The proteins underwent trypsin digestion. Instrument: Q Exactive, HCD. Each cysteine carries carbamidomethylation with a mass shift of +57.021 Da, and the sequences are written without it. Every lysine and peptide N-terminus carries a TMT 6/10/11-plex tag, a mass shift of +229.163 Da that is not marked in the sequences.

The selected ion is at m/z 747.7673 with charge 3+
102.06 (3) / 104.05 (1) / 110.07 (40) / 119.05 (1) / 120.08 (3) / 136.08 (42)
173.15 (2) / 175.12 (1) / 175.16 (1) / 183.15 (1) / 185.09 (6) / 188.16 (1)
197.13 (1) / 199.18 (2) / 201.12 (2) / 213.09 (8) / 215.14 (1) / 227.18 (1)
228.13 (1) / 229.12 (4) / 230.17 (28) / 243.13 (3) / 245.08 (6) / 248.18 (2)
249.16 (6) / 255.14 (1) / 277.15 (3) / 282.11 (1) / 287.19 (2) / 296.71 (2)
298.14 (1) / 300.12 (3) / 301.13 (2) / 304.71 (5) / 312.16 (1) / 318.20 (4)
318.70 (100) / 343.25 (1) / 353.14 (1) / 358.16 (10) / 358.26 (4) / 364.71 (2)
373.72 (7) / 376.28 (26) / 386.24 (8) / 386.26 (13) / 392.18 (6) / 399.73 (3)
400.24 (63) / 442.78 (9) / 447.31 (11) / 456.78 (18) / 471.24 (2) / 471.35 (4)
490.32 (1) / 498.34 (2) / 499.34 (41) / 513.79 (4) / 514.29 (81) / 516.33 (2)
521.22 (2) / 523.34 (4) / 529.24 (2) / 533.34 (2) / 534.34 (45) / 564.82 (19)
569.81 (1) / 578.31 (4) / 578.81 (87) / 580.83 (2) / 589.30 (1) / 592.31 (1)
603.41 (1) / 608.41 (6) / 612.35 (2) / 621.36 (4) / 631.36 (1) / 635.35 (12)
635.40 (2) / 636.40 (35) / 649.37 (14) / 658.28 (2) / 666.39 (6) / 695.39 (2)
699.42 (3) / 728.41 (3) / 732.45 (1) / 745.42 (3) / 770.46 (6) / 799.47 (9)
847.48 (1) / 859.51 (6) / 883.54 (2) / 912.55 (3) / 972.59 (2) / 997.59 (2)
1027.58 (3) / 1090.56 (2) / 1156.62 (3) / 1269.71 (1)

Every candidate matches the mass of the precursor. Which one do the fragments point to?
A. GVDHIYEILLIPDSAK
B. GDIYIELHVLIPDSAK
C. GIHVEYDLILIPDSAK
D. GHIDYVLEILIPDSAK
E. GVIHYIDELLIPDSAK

Best fit: E

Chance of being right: 99%
Identified fragments:
102.06	immonium E
110.07	immonium H
136.08	immonium Y
185.09	internal-PD-CO
199.18	internal-LL-CO
201.12	internal-ID-CO
213.09	internal-PD
215.14	internal-EL-CO
227.18	internal-LL
229.12	internal-ID
230.17	cleaved tag
243.13	internal-EL
245.08	internal-DE
249.16	internal-YI-CO
277.15	internal-YI
282.11	internal-PDS-H2O
287.19	b1
300.12	internal-PDS
301.13	internal-HY
318.70	b4(2+)
358.16	internal-IDE
358.26	a2
364.71	y5-H2O(2+)
373.72	y5(2+)
376.28	y1
386.26	b2
392.18	internal-YID
400.24	b5(2+)
447.31	y2
456.78	b6(2+)
471.24	internal-IDEL
471.35	a3
499.34	b3
514.29	b7(2+)
516.33	y3-H2O
521.22	internal-YIDE
529.24	internal-HYID
534.34	y3
569.81	b8-H2O(2+)
578.81	b8(2+)
608.41	a4
631.36	y4-H2O
635.35	b9(2+)
636.40	b4
649.37	y4
728.41	y5-H2O
799.47	b5
859.51	y6
912.55	b6
972.59	y7
1027.58	b7
1156.62	b8
1269.71	b9